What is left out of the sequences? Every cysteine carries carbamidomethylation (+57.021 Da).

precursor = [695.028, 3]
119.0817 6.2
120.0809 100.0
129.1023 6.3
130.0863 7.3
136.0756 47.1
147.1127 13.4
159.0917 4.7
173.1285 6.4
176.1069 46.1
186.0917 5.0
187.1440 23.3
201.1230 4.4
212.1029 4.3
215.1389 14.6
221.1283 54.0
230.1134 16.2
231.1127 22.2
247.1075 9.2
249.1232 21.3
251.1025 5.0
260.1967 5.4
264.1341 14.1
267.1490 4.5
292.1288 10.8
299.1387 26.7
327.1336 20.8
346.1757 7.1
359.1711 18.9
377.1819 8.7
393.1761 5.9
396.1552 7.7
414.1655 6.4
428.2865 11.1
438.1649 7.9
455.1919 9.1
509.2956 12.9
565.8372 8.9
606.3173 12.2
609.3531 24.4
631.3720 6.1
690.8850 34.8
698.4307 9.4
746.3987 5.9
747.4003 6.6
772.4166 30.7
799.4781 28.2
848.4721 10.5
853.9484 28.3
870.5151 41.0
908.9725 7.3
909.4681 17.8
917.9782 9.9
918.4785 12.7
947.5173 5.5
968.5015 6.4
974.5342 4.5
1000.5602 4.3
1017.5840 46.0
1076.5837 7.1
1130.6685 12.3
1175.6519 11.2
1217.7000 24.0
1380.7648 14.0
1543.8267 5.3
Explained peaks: F immonium 120.0809, y1-H2O 129.1023, y1-NH3 130.0863, Y immonium 136.0756, y1 147.1127, internal SL-CO 173.1285, internal SL 201.1230, internal TQ-H2O 212.1029, a2 221.1283, internal TQ 230.1134, b2-H2O 231.1127, b2 249.1232, internal YS 251.1025, y2 260.1967, internal QY-CO 264.1341, internal QY 292.1288, internal YY-CO 299.1387, internal YY 327.1336, b3-H2O 359.1711, b3 377.1819, internal TQY 393.1761, internal YYS-H2O 396.1552, internal YYS 414.1655, y4 428.2865, internal QYY 455.1919, y9²⁺ 509.2956, y10²⁺ 565.8372, y11²⁺ 609.3531, y12²⁺ 690.8850, y6 698.4307, y13²⁺ 772.4166, y7 799.4781, y14²⁺ 853.9484, y8 870.5151, y15-H2O²⁺ 908.9725, y15-NH3²⁺ 909.4681, y15²⁺ 917.9782, y15²⁺ isotope 918.4785, y16²⁺ 968.5015, y9-NH3 1000.5602, y9 1017.5840, y10 1130.6685, y11 1217.7000, y12 1380.7648, y13 1543.8267
Call: FTQYYYSLFATNRPALK
Assignment confidence: 99%
Formula: C100H143N23O26 | Monoisotopic mass: 2082.0575 Da | Explained intensity: 81% | Bond coverage: 14 of 16 | Protein: Nuclear transport factor 2 (A0A0F7SQ96) | Residues: 11-27 | Organism: Phaffia rhodozyma | Neutral mass: 2082.062 Da

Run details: The sample was obtained from Phaffia rhodozyma. Experimental condition: strain: CBS 6938; genotype: wild type; material: cells; time: 12 h culture; extract: K-ε-GG ubiquitin remnant peptide enrichment. Digest: trypsin. Instrument and fragmentation method: Q Exactive HF-X, HCD.